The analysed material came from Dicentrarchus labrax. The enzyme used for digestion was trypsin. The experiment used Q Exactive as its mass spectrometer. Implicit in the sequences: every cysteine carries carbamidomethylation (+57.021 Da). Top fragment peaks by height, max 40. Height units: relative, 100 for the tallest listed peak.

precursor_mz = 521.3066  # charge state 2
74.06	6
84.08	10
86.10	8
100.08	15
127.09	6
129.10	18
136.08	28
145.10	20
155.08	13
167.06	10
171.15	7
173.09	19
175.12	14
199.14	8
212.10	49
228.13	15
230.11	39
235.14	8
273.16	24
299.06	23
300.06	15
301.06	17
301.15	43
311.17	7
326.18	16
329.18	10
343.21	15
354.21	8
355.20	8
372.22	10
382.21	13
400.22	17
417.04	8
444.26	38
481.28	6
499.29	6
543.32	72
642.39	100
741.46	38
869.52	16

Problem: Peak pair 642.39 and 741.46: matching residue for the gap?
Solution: Here the gap is 99.07, a match for valine (V) with its residue mass of 99.07.

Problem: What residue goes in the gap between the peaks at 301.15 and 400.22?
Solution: gap=99.07; residue=valine (V); residue mass=99.07

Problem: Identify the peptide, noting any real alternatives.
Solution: ATGAVVVTPAR
Confidence: secure

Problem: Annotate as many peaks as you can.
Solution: 74.06: immonium T; 145.10: a2; 155.08: b2-H2O; 171.15: internal VV-CO; 173.09: b2; 175.12: y1; 199.14: internal VV; 212.10: b3-H2O; 228.13: internal GAV; 230.11: b3; 273.16: a4; 301.15: b4; 326.18: y3-NH3; 329.18: internal TGAV; 343.21: y3; 372.22: a5; 382.21: b5-H2O; 400.22: b5; 444.26: y4; 481.28: b6-H2O; 499.29: b6; 543.32: y5; 642.39: y6; 741.46: y7; 869.52: y9

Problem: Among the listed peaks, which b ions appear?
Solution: b2, b3, b4, b5 and b6.

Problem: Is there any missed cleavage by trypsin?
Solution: No missed cleavages.

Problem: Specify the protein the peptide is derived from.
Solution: Fibronectin (fn1b, A0A8C4NUH6), residues 273 to 283.